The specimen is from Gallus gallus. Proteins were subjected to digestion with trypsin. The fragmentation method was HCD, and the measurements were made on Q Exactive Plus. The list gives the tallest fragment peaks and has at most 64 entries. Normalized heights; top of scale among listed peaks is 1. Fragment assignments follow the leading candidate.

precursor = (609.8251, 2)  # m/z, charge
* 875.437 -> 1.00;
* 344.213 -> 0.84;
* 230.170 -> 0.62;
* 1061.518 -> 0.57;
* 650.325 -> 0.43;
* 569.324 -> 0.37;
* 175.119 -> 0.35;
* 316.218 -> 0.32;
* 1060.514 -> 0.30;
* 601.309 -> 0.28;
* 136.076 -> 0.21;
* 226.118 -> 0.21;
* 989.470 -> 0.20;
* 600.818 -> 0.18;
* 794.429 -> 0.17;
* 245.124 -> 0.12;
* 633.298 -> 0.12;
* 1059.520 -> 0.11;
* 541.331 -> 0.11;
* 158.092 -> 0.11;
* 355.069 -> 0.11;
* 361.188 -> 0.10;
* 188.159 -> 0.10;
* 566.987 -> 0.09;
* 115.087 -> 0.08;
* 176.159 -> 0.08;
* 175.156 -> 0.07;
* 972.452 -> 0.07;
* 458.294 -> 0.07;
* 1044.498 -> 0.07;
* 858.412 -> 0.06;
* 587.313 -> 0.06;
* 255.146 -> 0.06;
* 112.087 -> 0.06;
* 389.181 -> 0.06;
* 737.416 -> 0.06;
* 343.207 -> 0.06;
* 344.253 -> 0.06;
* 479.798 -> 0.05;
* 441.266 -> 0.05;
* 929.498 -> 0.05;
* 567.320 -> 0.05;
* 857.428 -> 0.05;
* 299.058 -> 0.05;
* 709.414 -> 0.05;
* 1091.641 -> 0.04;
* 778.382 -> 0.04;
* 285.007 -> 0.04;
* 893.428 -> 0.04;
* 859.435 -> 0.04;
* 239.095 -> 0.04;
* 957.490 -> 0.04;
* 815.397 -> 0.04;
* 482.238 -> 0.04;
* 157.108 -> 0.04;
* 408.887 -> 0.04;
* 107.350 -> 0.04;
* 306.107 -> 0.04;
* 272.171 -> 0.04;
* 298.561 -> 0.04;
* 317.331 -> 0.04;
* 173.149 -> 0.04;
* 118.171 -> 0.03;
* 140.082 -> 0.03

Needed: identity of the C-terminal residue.
Arginine (R).

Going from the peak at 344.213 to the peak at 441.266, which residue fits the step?
Subtraction gives 97.053, which matches the residue mass of proline (P) (97.053).

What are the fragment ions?
y1+ at 175.119, y4+ at 482.238, y6+ at 650.325, y7+ at 778.382, y8+ at 875.437, b1+ at 344.213, b2+ at 441.266, b3+ at 569.324, b5+ at 737.416, b6+ at 794.429, b7+ at 957.490, y1-H2O+ at 157.108, y1-NH3+ at 158.092, y2-NH3+ at 245.124, y6-NH3+ at 633.298, y8-H2O+ at 857.428, y8-NH3+ at 858.412, a1+ at 316.218, a3+ at 541.331, a5+ at 709.414, a7+ at 929.498, p-H2O++ at 600.818, p-NH3++ at 601.309, internal-PQ at 226.118, internal-PAGY at 389.181, immonium R-NH3 at 112.087, immonium Y at 136.076, tag ion at 230.170

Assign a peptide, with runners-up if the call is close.
[TMT6plex]-NPQPAGYSR (high, 99%)

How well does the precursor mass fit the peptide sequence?
The theoretical m/z is 609.8251, which gives an error of +0.1 ppm.

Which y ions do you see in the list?
y1, y4, y6, y7 and y8.

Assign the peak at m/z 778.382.
The m/z 778.382 peak is y7+, meaning the last 7 residues (QPAGYSR), charge 1+.

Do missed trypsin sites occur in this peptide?
Zero missed sites.